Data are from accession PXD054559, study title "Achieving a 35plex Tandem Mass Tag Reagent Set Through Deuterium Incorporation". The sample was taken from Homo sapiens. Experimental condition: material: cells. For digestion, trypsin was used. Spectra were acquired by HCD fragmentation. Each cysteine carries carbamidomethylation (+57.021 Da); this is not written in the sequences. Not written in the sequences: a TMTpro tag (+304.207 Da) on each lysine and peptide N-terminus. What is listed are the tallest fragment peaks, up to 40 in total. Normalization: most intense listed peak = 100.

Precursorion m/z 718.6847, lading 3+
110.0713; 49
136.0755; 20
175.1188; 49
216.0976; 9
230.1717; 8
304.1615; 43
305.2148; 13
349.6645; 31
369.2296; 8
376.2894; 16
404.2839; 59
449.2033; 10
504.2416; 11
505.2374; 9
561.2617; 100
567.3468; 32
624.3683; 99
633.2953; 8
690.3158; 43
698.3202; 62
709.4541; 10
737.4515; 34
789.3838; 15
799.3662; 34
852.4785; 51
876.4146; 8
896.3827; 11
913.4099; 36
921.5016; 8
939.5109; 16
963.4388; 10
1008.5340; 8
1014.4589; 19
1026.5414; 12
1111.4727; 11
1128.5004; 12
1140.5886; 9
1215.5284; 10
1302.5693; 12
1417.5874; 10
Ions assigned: 175.1188 = y(1) +R, 304.1615 = y(2) +E, 504.2416 = y(4) +AE, 561.2617 = y(5) +G, 698.3202 = y(6) +H, 349.6645 = y(6)(2+), 799.3662 = y(7) +T, 913.4099 = y(8) +N, 1014.4589 = y(9) +T, 1128.5004 = y(10) +N, 1215.5284 = y(11) +S, 1302.5693 = y(12) +S, 1417.5874 = y(13) +D, 404.2839 = b(1) +V, 567.3468 = b(2) +Y, 624.3683 = b(3) +G, 737.4515 = b(4) +I, 852.4785 = b(5) +D, 939.5109 = b(6) +S, 1026.5414 = b(7) +S, 1140.5886 = b(8) +N, 896.3827 = y(8)-NH3, 1111.4727 = y(10)-NH3, 921.5016 = b(6)-H2O, 1008.5340 = b(7)-H2O, 376.2894 = a(1), 709.4541 = a(4), 216.0976 = int. NT, 449.2033 = int. YGID, 110.0713 = imm(H), 136.0755 = imm(Y), 305.2148 = tag ion
Assignment: VYGIDSSNTNTHGAEER
Assignment confidence: 99%
Not ruled out: n/a
Chemical formula: C83[13C]7H141N25[15N]2O34
Precursor error: +0.6 ppm
Matched intensity: 89%
Bonds covered: 15 of 16
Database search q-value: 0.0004
Protein match: Probable methyltransferase-like protein 25 (METTL25, Q8N6Q8)
Residues: 200-216
Precursor neutral mass: 2153.032 Da
Residues whose order the peaks leave open: A14-E15